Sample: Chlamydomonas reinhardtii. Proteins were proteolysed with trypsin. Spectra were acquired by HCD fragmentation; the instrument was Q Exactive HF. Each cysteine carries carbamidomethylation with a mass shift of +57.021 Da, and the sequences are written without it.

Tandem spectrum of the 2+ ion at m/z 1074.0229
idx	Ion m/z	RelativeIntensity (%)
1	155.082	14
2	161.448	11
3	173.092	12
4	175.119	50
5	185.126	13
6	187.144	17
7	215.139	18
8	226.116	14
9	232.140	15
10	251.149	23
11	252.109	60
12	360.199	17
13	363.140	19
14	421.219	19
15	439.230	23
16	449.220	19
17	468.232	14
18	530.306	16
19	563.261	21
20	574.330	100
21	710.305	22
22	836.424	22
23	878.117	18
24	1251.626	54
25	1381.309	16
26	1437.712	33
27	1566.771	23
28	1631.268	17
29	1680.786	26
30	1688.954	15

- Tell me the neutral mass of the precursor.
  2146.031 Da, which is the difference m/z − 1.00728 multiplied by 2.

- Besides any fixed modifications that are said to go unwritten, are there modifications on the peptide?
  Modifications to report: none.

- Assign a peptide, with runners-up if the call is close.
  1) ESLHNEWSTQVFDTIQGR (0.99)

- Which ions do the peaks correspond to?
  574.33  y5
252.11  int. HN
1251.63  y11
175.12  y1
1437.71  y12
1680.79  y14
251.15  int. LH
1566.77  y13
710.31  b6
836.42  y7
563.26  b5-H2O
449.22  b4-H2O
215.14  int. TI
360.20  y3
187.14  int. TI-CO
232.14  y2

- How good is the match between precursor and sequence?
  Calculated m/z 1074.0112 implies an error of +10.8 ppm.

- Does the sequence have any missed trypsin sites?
  Missed cleavages: none.

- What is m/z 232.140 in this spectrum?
  It is y2 at m/z 232.140: the last 2 residues (GR), charge 1+.

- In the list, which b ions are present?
  b6.